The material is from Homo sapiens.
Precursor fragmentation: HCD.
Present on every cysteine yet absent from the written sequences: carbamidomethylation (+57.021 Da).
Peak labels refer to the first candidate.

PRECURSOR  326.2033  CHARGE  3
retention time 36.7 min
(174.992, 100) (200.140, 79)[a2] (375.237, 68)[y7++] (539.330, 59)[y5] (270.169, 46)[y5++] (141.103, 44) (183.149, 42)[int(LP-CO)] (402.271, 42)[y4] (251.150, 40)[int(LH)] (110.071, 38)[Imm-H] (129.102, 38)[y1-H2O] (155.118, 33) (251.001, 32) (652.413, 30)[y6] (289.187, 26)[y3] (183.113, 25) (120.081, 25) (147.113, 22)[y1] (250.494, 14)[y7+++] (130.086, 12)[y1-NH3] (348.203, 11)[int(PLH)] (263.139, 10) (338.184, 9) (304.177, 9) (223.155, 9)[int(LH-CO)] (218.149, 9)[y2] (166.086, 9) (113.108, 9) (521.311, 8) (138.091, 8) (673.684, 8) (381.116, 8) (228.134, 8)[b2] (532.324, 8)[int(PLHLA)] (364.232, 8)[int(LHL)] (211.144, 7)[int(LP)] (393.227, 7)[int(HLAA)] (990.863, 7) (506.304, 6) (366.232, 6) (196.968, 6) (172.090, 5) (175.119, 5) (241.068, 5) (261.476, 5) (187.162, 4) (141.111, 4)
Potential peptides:
* NLPLHLAAK [confident]
Formula: C45H77N13O11
Mass error: +1.6 ppm
Intensity explained: 61%
Bond coverage: 7 of 8
Measured neutral mass: 975.588 Da
Residues the ladder does not order: N1-L2